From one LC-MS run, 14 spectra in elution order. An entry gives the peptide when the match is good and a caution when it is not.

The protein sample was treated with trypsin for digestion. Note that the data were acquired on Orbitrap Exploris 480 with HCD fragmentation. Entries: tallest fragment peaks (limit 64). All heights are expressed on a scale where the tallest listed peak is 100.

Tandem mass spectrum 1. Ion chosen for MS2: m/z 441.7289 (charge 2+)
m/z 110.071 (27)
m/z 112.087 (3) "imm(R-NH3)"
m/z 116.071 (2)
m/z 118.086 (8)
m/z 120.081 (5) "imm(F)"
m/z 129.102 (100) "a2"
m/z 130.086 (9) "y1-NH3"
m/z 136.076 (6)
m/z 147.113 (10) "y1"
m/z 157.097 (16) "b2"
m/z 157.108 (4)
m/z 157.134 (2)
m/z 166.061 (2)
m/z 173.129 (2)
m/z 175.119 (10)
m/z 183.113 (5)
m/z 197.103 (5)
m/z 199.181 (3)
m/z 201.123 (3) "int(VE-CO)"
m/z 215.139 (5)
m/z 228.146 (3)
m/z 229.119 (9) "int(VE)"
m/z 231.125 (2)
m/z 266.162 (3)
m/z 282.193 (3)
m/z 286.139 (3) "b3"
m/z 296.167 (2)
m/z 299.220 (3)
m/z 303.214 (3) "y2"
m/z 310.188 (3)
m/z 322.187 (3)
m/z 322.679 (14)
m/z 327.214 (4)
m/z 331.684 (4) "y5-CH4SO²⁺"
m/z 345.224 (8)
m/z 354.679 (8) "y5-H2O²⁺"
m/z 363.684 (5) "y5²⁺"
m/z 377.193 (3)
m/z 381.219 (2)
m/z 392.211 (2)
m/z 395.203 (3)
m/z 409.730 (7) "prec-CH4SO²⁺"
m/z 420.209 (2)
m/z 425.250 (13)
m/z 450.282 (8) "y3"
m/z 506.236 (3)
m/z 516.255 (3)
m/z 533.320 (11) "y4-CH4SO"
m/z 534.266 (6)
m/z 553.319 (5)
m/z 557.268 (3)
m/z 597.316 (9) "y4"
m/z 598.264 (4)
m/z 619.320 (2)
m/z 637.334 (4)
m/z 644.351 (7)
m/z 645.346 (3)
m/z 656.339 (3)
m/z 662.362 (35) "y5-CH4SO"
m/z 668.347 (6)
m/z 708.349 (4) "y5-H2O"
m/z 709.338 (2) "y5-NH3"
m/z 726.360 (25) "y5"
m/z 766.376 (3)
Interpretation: GVEM(+15.99)FRK, 99%
Bond coverage: 5 of 6
Neutral mass: 881.443 Da
Specificity: one end was not made by the enzyme
Residues the ladder does not order: G1-V2

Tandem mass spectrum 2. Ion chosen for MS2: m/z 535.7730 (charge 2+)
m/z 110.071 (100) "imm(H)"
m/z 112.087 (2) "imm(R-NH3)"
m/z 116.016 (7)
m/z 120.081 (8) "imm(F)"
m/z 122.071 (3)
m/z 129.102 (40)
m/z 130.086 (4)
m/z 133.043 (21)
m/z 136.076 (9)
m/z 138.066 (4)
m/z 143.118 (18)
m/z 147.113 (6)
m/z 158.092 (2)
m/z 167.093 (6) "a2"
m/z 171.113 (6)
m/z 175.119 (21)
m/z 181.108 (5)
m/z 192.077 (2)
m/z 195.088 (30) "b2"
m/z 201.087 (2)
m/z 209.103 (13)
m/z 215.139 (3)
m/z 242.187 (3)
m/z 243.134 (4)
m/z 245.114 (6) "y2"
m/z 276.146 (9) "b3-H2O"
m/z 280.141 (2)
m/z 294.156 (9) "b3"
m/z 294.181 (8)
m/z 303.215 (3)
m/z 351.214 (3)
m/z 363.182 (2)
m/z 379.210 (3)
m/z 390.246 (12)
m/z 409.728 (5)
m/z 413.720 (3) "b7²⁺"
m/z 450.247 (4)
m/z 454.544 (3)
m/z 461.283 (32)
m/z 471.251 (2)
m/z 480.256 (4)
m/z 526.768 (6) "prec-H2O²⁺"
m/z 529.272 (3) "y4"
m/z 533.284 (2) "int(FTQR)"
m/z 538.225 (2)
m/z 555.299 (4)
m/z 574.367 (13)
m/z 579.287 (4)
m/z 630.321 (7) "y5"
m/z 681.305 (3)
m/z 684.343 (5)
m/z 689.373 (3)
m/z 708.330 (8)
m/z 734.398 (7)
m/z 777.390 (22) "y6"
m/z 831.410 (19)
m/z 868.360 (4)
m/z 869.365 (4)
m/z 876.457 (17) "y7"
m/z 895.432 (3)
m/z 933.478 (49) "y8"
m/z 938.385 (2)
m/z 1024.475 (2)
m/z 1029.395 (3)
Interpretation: HGVFTQRPE, 99%
Bond coverage: 6 of 8
Neutral mass: 1069.531 Da
Specificity: one end was not made by the enzyme
Residues the ladder does not order: Q6-R7, P8-E9

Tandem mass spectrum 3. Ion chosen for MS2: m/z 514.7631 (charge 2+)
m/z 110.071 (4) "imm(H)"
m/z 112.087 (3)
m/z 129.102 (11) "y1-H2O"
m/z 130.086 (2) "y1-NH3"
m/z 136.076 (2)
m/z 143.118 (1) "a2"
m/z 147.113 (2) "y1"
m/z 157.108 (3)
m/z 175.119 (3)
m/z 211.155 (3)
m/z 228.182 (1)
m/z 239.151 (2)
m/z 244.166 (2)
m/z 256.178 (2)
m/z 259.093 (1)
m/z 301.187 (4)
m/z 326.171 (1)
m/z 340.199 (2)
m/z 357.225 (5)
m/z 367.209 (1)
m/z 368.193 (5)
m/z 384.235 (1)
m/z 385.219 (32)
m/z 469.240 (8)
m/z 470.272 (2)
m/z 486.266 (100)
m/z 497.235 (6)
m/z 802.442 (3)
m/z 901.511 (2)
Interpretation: GIM(+15.99)AHIDAGK, 45%
Neutral mass: 1027.512 Da

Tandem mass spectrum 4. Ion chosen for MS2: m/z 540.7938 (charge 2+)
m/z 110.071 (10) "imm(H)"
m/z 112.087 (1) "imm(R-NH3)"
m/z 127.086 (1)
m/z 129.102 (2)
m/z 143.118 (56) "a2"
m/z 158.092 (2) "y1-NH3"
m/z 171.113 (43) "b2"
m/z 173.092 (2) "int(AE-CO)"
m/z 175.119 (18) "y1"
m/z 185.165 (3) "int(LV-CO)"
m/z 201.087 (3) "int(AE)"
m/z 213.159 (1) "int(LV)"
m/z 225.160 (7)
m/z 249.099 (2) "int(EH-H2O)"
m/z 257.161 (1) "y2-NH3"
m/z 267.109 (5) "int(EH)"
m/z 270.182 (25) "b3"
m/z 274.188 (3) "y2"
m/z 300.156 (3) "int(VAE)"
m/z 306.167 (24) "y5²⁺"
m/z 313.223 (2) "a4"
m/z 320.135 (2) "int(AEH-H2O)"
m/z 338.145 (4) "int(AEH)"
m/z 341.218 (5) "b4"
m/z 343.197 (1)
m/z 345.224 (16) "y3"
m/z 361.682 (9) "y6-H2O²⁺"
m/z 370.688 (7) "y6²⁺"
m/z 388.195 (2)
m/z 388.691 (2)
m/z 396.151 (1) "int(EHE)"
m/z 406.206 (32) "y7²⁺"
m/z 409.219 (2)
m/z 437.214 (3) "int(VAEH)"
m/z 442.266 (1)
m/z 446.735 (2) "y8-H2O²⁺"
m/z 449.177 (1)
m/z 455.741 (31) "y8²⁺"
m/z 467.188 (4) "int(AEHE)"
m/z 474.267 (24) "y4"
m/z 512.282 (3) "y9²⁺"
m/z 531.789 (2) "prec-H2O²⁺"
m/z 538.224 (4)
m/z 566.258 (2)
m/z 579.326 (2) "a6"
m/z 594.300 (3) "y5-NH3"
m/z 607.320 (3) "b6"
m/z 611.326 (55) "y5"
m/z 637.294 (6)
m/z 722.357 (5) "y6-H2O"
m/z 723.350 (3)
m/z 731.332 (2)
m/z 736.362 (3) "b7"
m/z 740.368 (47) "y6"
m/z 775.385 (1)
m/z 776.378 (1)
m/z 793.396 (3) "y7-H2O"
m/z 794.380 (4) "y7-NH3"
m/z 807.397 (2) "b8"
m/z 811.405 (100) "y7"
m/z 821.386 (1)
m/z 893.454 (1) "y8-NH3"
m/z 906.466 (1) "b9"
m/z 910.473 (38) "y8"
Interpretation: GLVAEHEAVR, 99%
Bond coverage: 9 of 9
Neutral mass: 1079.573 Da
Specificity: one end was not made by the enzyme
Residues the ladder does not order: none

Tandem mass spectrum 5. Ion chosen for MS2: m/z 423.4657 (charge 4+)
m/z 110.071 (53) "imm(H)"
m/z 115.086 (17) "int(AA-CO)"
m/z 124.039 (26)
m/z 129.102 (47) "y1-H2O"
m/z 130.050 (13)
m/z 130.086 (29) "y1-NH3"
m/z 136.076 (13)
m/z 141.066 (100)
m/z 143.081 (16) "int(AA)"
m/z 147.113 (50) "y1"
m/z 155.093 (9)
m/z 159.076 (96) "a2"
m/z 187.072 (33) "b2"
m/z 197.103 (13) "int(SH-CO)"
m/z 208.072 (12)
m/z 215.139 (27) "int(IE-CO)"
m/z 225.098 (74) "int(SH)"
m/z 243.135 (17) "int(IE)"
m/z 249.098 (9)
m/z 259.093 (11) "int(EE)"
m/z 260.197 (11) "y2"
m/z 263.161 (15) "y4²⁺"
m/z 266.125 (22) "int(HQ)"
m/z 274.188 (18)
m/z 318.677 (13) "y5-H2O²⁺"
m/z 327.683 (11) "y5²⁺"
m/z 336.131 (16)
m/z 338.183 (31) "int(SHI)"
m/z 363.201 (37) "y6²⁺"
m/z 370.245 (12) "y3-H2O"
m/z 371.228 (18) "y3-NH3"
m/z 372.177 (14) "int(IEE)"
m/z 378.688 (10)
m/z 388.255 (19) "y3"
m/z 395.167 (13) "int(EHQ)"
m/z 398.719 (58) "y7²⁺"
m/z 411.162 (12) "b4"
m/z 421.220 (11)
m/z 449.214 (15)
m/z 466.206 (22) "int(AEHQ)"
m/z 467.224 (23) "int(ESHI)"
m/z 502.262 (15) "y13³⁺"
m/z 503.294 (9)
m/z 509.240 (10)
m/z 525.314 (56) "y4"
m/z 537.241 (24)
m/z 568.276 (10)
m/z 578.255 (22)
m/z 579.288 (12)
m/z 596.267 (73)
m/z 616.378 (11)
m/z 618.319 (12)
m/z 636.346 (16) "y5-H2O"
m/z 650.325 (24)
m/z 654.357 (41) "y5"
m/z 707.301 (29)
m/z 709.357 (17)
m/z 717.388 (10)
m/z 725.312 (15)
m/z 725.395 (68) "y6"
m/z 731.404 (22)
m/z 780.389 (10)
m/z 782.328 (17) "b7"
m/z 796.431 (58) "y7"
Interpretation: GESHIEEIAAEHQLK, 99%
Bond coverage: 10 of 14
Neutral mass: 1689.834 Da
Specificity: one end was not made by the enzyme
Residues the ladder does not order: G1-E2, S3-H4, I5-E7

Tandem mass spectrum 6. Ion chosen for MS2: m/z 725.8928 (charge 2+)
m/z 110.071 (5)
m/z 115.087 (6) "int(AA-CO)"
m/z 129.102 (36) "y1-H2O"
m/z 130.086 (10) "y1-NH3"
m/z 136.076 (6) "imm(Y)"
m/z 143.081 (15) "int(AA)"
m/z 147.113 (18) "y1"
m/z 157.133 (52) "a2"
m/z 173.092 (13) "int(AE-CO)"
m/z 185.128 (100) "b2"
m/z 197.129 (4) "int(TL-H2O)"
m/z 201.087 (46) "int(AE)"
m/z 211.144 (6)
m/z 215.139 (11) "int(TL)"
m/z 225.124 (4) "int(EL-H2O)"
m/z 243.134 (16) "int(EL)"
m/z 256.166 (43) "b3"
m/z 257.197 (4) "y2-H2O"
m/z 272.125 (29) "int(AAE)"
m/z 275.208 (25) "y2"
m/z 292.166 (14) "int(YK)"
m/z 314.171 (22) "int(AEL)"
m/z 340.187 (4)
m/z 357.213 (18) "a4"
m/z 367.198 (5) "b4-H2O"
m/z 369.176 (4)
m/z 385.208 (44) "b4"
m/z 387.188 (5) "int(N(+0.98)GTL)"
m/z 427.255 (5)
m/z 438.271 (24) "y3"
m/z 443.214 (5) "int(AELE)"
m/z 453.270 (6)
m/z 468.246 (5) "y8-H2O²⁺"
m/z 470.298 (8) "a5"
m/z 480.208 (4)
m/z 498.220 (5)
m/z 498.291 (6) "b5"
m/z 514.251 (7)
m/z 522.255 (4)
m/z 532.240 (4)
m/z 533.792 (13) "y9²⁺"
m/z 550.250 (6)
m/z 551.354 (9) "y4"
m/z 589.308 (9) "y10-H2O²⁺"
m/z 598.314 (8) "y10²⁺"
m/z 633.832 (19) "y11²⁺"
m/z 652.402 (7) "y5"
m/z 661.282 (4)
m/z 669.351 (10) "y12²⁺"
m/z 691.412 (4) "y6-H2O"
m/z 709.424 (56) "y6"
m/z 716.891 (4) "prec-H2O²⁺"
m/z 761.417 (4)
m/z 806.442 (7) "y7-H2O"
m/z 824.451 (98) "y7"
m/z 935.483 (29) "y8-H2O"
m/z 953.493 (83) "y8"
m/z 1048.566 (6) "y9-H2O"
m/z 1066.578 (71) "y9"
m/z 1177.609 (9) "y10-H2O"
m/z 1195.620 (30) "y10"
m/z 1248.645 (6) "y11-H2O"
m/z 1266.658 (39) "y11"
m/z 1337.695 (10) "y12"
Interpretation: LAAELEN(+0.98)GTLYKK, 99%
Bond coverage: 12 of 12
Neutral mass: 1449.771 Da
Residues the ladder does not order: none

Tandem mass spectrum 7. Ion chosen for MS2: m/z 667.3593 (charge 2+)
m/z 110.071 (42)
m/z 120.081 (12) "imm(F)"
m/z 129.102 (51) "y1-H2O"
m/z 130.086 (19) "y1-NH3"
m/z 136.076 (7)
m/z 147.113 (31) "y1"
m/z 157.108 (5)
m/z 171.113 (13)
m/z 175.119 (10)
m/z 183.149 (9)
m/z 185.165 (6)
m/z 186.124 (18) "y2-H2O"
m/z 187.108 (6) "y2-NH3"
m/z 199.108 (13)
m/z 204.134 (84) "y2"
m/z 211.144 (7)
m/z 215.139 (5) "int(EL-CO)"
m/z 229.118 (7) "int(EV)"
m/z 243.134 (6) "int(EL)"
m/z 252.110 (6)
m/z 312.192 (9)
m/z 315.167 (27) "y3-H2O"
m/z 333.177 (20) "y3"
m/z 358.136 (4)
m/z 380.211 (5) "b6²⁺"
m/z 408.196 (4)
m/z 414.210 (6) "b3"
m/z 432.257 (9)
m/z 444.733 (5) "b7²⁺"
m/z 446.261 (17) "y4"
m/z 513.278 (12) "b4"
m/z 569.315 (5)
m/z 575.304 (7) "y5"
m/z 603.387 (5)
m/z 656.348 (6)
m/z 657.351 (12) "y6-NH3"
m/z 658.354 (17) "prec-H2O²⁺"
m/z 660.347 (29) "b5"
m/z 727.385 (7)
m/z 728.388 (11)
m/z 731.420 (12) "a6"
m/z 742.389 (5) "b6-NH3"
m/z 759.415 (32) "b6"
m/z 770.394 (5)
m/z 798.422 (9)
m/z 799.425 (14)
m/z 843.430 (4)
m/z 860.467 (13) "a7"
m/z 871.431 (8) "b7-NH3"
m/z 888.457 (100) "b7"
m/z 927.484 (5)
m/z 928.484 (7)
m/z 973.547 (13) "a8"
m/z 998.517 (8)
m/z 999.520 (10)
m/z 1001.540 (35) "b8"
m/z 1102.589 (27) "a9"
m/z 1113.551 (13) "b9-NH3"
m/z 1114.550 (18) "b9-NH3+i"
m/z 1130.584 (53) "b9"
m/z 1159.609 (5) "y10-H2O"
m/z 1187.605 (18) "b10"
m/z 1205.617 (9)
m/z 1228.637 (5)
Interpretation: RQEVFVELEGK, 99%
Bond coverage: 8 of 10
Neutral mass: 1332.704 Da
Specificity: one end was not made by the enzyme
Residues the ladder does not order: R1-E3

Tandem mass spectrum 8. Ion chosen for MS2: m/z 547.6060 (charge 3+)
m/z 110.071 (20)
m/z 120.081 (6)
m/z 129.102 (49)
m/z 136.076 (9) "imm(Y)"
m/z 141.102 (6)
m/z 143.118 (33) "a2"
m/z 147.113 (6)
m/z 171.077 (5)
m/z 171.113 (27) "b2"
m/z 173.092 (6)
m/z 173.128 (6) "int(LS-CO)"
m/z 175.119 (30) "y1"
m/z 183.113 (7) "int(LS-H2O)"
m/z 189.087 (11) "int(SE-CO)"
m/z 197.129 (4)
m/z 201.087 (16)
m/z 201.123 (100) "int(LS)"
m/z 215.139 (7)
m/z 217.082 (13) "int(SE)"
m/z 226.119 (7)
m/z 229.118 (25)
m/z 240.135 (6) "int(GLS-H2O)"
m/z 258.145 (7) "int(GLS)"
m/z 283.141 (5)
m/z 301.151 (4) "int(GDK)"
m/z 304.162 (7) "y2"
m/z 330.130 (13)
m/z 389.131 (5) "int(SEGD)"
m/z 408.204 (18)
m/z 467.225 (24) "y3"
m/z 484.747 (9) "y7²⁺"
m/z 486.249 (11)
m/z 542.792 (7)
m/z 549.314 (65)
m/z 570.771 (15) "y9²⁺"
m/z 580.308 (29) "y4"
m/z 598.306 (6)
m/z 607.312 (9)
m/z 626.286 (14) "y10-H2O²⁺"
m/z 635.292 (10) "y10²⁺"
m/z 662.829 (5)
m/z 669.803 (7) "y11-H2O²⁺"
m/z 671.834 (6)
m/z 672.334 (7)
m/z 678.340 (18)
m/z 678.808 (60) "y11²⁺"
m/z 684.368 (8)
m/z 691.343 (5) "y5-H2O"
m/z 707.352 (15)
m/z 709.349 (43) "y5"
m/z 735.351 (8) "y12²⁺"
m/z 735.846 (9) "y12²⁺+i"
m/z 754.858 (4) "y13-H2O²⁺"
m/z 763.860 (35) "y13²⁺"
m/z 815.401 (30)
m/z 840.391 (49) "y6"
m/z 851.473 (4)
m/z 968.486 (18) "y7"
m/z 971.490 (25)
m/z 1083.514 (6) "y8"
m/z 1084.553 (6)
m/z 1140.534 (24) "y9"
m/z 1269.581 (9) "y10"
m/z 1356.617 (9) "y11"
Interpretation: LGLSEGDKMEIYER with an M+1 precursor, 99%
Bond coverage: 13 of 13
Neutral mass: 1639.796 Da (M+1 peak)
Residues the ladder does not order: none

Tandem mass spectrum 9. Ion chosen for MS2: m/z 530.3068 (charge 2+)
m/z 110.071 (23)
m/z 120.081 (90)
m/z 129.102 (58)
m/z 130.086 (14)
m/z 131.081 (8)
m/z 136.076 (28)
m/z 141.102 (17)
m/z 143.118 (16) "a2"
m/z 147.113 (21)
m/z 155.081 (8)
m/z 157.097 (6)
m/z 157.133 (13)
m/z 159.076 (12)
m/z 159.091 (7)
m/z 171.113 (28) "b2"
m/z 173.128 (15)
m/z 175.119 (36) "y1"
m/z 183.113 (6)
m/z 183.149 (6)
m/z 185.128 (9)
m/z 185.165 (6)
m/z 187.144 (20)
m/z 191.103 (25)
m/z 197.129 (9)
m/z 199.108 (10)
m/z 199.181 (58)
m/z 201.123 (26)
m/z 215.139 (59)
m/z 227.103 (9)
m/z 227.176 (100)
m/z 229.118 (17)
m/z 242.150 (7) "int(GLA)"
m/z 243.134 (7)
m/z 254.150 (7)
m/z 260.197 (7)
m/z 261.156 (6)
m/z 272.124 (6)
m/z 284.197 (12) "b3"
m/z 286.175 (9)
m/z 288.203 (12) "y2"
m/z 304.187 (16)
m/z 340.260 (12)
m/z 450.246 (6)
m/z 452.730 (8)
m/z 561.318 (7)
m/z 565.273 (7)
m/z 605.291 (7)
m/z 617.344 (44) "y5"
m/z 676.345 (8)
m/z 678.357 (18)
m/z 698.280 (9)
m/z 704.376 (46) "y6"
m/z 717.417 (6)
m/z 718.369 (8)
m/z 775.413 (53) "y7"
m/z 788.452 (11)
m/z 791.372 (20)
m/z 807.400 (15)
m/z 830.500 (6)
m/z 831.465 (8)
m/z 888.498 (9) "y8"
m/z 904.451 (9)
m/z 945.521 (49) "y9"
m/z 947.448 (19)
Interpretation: IGLASPTMIR with an M+1 precursor, 90%
Bond coverage: 7 of 9
Neutral mass: 1058.599 Da (M+1 peak)
Residues the ladder does not order: P6-M8

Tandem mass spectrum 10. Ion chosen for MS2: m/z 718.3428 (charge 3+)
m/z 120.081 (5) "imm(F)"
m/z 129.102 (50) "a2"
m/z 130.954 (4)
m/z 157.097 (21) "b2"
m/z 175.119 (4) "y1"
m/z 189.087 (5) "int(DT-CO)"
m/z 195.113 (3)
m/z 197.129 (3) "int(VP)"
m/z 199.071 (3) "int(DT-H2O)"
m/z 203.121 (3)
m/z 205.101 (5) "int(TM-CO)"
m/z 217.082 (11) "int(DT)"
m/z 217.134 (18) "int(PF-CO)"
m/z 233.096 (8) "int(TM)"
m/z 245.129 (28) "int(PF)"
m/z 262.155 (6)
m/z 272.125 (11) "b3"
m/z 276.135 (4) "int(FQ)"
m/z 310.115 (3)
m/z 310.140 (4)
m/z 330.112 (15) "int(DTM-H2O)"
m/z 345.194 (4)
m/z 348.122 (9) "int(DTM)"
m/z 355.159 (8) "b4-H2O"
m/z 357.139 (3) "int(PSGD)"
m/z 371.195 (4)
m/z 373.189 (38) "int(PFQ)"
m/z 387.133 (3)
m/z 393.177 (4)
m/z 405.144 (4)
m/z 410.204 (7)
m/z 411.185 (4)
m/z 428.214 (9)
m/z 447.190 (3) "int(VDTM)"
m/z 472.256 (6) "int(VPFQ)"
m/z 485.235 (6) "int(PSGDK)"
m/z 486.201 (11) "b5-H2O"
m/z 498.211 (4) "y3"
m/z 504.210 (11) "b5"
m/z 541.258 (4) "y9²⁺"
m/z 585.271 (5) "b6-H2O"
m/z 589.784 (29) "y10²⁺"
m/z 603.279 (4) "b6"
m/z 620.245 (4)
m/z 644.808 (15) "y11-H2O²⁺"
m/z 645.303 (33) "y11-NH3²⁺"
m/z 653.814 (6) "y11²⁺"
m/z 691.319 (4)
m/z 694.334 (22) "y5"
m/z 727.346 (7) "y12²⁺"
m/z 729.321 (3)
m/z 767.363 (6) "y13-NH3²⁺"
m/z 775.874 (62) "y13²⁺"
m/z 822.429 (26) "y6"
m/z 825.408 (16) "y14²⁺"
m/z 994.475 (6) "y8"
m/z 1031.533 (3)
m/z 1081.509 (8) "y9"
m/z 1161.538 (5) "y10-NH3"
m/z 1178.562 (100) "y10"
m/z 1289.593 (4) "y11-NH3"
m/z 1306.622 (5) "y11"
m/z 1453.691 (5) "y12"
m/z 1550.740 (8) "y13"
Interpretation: GVDTMVPFQPSGDKPVYC(+57.02)R, 99%
Bond coverage: 13 of 18
Neutral mass: 2152.007 Da
Specificity: one end was not made by the enzyme
Residues the ladder does not order: G1-V2, T4-M5, G12-D13, P15-V16, Y17-C18

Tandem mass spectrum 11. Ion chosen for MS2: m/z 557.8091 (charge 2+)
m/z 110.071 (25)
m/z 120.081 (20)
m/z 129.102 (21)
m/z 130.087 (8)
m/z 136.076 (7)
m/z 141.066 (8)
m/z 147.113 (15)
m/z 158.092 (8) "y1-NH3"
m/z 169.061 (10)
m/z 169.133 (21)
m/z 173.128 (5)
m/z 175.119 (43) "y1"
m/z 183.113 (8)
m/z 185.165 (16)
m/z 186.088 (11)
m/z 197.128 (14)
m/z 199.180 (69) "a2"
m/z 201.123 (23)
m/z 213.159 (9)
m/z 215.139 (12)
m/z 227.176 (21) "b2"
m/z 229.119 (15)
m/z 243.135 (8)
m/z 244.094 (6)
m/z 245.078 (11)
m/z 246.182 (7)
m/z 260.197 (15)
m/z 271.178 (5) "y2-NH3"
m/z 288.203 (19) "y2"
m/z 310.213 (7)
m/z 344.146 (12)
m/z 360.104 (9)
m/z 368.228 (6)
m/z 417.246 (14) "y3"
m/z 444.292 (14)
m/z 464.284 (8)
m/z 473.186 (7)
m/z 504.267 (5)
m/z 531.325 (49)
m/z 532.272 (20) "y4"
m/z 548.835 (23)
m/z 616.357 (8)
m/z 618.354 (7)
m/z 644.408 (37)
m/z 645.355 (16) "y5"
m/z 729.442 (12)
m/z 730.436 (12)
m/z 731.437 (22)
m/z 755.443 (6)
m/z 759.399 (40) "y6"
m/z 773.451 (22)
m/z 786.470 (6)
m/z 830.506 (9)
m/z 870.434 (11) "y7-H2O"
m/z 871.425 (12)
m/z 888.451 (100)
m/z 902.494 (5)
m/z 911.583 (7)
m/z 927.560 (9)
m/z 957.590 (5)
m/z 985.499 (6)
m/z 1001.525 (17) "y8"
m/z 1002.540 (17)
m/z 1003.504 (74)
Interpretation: LLENLDEIR, 99%
Bond coverage: 8 of 8
Neutral mass: 1113.604 Da
Residues the ladder does not order: none

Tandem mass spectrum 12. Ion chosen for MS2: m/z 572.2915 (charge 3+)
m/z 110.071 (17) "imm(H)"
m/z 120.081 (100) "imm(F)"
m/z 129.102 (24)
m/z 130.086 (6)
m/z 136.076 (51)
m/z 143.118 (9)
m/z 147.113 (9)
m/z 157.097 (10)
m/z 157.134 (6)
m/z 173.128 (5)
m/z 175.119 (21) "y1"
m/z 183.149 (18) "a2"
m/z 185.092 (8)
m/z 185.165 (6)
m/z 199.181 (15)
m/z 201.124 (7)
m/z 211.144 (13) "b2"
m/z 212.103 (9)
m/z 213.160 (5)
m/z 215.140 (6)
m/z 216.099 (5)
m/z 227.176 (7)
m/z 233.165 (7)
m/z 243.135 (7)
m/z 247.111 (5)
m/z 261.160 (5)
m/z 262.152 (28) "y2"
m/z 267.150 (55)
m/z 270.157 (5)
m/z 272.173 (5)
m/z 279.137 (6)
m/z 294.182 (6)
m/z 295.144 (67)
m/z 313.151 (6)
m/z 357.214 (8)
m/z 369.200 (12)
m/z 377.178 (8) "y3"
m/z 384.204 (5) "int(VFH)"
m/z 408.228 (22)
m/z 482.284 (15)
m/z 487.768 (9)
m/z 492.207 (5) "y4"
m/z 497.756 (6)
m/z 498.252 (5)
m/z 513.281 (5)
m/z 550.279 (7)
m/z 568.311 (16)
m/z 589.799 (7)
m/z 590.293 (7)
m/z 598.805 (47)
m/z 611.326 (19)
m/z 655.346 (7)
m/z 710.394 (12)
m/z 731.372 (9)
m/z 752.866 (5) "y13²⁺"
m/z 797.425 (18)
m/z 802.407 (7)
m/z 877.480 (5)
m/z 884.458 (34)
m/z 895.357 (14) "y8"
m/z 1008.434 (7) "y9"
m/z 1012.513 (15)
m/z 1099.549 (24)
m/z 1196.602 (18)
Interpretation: LPLVFHLGSC(+57.02)VDN(+0.98)SR, 90%
Bond coverage: 7 of 14
Neutral mass: 1713.853 Da
Residues the ladder does not order: L1-P2, L3-H6, G8-V11

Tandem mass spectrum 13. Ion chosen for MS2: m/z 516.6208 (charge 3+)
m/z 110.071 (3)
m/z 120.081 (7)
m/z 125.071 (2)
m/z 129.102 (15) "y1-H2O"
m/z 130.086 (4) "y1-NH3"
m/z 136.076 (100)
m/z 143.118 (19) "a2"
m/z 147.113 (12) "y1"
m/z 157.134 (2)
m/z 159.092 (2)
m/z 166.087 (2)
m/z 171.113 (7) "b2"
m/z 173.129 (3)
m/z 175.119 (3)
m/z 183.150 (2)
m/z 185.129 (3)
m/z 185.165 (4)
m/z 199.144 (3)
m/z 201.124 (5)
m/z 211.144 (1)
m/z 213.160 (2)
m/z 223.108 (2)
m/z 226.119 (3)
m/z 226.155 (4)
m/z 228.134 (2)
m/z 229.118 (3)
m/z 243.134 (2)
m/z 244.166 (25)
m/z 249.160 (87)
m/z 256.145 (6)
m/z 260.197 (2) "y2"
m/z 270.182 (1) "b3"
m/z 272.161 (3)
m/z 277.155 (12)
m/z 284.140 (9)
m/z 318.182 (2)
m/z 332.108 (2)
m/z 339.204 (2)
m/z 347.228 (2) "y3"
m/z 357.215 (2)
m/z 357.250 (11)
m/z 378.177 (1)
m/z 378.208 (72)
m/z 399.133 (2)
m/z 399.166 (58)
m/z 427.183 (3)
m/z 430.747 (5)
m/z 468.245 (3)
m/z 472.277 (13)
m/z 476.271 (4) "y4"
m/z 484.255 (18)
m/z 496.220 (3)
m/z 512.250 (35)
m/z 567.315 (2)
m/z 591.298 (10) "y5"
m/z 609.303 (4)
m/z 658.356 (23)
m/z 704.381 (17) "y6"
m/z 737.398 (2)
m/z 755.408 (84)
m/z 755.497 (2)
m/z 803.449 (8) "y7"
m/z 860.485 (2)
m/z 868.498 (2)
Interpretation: GLVADSSLVIDESLK with an M+2 precursor, 90%
Bond coverage: 9 of 14
Neutral mass: 1546.841 Da (M+2 peak)
Residues the ladder does not order: G1-L2, A4-L8

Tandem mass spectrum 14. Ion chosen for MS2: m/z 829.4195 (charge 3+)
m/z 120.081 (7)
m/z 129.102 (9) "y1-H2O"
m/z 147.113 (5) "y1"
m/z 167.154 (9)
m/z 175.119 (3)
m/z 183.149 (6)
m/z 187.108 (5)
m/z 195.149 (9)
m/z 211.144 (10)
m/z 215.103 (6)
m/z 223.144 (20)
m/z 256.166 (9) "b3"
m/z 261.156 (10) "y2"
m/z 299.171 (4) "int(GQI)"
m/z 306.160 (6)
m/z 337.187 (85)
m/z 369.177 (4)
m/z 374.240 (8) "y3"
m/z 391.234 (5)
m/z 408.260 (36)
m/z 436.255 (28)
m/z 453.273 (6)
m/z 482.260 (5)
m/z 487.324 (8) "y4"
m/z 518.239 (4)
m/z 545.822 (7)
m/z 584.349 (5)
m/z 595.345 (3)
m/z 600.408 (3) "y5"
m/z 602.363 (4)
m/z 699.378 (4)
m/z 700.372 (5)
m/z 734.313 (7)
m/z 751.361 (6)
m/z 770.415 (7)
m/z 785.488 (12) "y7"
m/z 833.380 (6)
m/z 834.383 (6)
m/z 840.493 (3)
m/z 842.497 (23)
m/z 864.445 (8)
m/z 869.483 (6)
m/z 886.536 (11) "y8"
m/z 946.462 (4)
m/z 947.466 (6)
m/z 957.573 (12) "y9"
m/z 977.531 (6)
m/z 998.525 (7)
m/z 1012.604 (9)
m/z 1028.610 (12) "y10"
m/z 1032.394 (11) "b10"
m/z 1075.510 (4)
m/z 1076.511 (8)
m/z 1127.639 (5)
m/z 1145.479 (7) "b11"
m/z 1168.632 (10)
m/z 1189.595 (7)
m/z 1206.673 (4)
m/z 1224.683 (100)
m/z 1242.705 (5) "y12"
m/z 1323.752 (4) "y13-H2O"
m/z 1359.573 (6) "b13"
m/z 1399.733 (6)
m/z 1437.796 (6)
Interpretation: AAIMDANDDDLVDVAATGQILLNK, 99%
Bond coverage: 14 of 23
Neutral mass: 2485.237 Da
Specificity: one end was not made by the enzyme
Residues the ladder does not order: A1-I3, M4-D10, G18-Q19